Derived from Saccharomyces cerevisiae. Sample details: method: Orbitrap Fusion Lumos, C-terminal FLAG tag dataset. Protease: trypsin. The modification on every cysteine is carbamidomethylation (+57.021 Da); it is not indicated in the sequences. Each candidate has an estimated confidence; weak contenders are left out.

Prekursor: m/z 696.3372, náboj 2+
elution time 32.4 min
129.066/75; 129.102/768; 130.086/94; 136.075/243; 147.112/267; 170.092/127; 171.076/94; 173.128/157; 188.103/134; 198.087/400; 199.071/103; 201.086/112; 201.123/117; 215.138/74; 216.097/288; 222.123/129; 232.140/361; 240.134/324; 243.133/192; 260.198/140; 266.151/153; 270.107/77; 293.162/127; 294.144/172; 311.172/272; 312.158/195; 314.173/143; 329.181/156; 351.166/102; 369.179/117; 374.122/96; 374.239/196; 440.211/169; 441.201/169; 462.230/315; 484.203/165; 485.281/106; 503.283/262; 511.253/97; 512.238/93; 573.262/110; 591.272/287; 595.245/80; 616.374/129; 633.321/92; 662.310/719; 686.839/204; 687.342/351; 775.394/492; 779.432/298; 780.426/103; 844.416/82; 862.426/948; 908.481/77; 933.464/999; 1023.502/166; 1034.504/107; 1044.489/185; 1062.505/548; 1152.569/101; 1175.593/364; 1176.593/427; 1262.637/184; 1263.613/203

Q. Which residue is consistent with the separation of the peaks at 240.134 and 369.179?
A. The gap amounts to 129.045; the matching residue is glutamate (E) at residue mass 129.043.

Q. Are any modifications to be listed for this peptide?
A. Yes. Modification list: cyclisation to pyroglutamate on the N-terminus.

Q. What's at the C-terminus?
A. Lysine [K].

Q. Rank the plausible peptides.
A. [-17.0265]-QKEDEYIENLK
Assignment confidence: 0.99

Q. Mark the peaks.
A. y1-H2O+ (129.102), y1-NH3+ (130.086), imm. Y (136.075), y1+ (147.112), b2-H2O+ (222.123), b2+ (240.134), y2+ (260.198), b3-H2O+ (351.166), b3+ (369.179), int(EDE) (374.122), y3+ (374.239), b4+ (484.203), y4-H2O+ (485.281), y4+ (503.283), b5-H2O+ (595.245), y5+ (616.374), precursor-H2O++ (687.342), y6+ (779.432), y7+ (908.481), y8+ (1023.502), y10-H2O+ (1262.637), y10-NH3+ (1263.613)

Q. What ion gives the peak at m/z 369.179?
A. What appears at m/z 369.179 is b3+, namely the first 3 residues (QKE), charge 1+.

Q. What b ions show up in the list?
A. b2, b3 and b4.

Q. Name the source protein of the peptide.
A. ATP-dependent RNA helicase HCA4 (HCA4, P20448), residues 17 to 27.